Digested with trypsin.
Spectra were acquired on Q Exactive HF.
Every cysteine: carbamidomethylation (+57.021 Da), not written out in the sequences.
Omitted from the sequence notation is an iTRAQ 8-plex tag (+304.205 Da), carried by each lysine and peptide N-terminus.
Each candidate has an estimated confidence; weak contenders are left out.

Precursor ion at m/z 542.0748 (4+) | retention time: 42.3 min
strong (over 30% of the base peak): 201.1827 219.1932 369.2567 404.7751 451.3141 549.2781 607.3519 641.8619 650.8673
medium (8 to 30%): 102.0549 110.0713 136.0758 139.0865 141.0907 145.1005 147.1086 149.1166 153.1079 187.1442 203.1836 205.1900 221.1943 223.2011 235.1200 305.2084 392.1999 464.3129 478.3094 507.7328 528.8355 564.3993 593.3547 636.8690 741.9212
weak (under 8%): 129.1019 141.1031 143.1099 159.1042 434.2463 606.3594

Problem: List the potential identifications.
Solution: KAFEESLSTLK, near certain, 99%

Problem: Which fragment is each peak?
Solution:
  451.3141 y(1)
  564.3993 y(2)
  369.2567 b(1)++
  404.7751 b(2)++
  478.3094 b(3)++
  607.3519 b(5)++
  650.8673 b(6)++
  641.8619 b(6)-H2O++
  741.9212 b(8)-H2O++
  102.0549 imm(E)
  305.2084 cleaved tag

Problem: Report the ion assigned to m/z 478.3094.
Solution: m/z 478.3094, ion b(3)++, the first 3 residues (KAF), charge 2+.

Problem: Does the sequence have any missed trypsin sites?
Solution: n = 1; after K1.

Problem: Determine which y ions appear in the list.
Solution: y1 and y2.

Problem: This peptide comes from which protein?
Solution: Endothelin-converting enzyme 1 (A0A8C2SBK8), residues 521 to 531 (other genes whose proteins hold it: 10).